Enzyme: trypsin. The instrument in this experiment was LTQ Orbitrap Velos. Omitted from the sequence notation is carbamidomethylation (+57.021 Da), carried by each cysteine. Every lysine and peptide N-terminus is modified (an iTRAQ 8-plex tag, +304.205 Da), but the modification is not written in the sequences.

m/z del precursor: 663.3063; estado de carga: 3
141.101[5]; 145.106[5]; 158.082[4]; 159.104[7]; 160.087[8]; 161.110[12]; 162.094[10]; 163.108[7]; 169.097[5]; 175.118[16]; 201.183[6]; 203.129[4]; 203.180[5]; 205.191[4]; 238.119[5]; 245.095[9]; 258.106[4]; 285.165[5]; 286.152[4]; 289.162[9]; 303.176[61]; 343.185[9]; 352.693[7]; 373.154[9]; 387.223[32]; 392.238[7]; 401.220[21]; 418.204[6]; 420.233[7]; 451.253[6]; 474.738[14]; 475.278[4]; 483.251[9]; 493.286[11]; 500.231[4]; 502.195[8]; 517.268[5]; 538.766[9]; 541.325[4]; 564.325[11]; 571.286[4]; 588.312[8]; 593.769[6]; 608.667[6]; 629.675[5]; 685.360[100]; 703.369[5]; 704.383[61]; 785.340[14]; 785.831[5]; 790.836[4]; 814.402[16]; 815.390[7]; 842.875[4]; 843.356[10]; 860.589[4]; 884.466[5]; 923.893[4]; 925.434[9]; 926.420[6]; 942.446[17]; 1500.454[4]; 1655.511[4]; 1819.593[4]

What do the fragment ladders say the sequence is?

At charge 3+, a precursor m/z of 663.3063 gives a neutral mass of 1986.897 Da.

The y ions, taken from the C-terminus, build up from water plus a proton (19.018):
y1 175.118: +156.100 = R
y2 303.176: +128.058 = Q
y3 418.204: +115.028 = D
y4 517.268: +99.064 = V
y5 588.312: +71.044 = A
y6 685.360: +97.048 = P
y7 814.402: +129.042 = E
y8 942.446: +128.044 = Q
Last y ion to MH+: 1045.46 = residues left unassigned

b ions, from the N-terminus, starting at a proton (1.007):
b1 392.238: +391.231 = S with the terminal +304.21
b2 493.286: +101.048 = T
b3 564.325: +71.039 = A

Between the cleavages of b 564.325 and y 942.446, by the precursor mass: 482.14 = residues left unassigned

Putting the steps together: STA[gap 482.14]QEPAVDQR. This is not a full sequence.

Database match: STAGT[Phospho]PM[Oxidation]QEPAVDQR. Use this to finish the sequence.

482.14: GT[Phospho]PM[Oxidation], 482.124 by calculation
Calculated mass 1986.902 Da; observed 1986.897 Da.

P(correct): 99%
Interpreted peaks: 141.10 = int(PA-CO), 169.10 = int(PA), 175.12 = y1, 245.10 = int(PM[Oxidation]), 258.11 = int(QE), 285.17 = y2-H2O, 286.15 = y2-NH3, 303.18 = y2, 343.19 = y6^2+, 373.15 = int(PM[Oxidation]Q), 392.24 = b1, 418.20 = y3, 475.28 = b2-H2O, 493.29 = b2, 502.20 = int(PM[Oxidation]QE), 517.27 = y4, 564.33 = b3, 571.29 = y5-NH3, 588.31 = y5, 593.77 = y10^2+, 685.36 = y6, 704.38 = b5-H3PO4, 814.40 = y7, 925.43 = y8-NH3, 942.45 = y8